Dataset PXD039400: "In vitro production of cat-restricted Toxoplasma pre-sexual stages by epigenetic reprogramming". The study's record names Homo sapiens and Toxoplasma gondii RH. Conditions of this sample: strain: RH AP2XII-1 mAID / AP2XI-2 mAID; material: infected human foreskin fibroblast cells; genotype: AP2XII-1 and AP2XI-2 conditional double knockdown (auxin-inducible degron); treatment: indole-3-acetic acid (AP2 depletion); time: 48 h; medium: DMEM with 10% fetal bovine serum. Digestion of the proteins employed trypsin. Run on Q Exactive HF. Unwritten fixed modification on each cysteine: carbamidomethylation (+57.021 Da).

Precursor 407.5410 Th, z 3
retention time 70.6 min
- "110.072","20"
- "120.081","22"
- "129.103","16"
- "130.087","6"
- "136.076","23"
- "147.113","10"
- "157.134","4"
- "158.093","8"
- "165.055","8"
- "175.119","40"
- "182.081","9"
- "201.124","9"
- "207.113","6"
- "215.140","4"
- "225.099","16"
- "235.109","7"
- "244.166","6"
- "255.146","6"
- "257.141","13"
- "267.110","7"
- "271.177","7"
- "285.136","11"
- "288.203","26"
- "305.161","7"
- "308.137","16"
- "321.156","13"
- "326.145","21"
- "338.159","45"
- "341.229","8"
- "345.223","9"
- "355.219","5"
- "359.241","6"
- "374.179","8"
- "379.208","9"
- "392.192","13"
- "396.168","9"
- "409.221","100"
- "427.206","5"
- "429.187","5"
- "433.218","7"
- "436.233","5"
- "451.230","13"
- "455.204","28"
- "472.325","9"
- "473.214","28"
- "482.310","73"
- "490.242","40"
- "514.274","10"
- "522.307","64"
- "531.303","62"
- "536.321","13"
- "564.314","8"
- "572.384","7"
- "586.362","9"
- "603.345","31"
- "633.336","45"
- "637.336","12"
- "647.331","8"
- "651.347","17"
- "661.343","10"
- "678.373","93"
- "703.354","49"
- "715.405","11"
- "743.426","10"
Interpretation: SHTFPELAYR
Assignment confidence: 99%
Calculated monoisotopic mass: 1219.5986 Da
Intensity explained: 41%
Bonds covered: 7 of 9
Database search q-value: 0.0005
From protein: Phenylalanine--tRNA ligase beta subunit (FARSB, Q9NSD9)
Position in protein: 296-305
Organism: Homo sapiens
Stretches of unproven order: S1-H2, A8-Y9
Matched peaks: {"110.07": "imm. H", "120.08": "imm. F", "136.08": "imm. Y", "158.09": "y1-NH3+", "175.12": "y1+", "207.11": "internal AY-CO", "225.10": "b2+", "235.11": "internal AY", "308.14": "b3-H2O+", "321.16": "y2-NH3+", "326.15": "b3+", "392.19": "y3-NH3+", "409.22": "y3+", "433.22": "b8-H2O++", "455.20": "b4-H2O+", "473.21": "b4+", "522.31": "y4+", "633.34": "y5-H2O+", "651.35": "y5+"}